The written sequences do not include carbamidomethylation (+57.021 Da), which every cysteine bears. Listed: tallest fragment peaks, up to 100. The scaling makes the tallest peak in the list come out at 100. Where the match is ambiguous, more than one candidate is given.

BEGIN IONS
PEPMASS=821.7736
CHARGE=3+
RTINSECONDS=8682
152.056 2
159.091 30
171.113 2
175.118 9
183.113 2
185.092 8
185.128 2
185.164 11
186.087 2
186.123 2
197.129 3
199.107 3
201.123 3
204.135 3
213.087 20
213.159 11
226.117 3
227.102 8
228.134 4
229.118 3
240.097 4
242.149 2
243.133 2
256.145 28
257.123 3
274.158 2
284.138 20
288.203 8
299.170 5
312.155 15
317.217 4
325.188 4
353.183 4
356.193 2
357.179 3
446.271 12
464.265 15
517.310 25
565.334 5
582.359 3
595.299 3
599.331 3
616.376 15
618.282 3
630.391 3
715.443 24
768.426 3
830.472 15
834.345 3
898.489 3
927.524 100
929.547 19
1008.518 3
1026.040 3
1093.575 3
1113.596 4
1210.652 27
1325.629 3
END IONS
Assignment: VLLNAAWEQLDPWPDVVAGLTR (0.98)
Chemical formula: C114H175N29O32 | Calculated monoisotopic mass: 2462.2958 Da | Bonds covered: 11 of 21 | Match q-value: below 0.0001 | Protein match: (S)-2-haloacid dehalogenase (SPO2473, Q5LQL5) | Protein positions: 99-120 | Taxon: Ruegeria pomeroyi | Observed mass: 2462.299 Da
What each peak is: y1 +R (175.118), y4 +GLT (446.271), y5 +A (517.310), y6 +V (616.376), y7 +V (715.443), y8 +D (830.472), y9 +P (927.524), y9(2+) (464.265), y10 +W (1113.596), y11 +P (1210.652), b2 +VL (213.159), b6 (582.359), y3-H2O(2+) (186.123), b6-NH3 (565.334), b9-NH3 (1008.518), a2 (185.164), internal-VA (171.113), internal-DP-CO (185.092), internal-NA (186.087), internal-LD-CO (201.123), internal-DP (213.087), internal-LN (228.134), internal-LD (229.118), internal-QL (242.149), internal-PW-CO (256.145), internal-NAA (257.123), internal-PW (284.138), internal-LNA (299.170), internal-PDV (312.155), imm W (159.091)

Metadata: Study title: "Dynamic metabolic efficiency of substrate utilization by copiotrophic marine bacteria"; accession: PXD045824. The study covers Alteromonas macleodii and Ruegeria pomeroyi DSS-3. Digested with trypsin. Mass spectrometer: Orbitrap Fusion.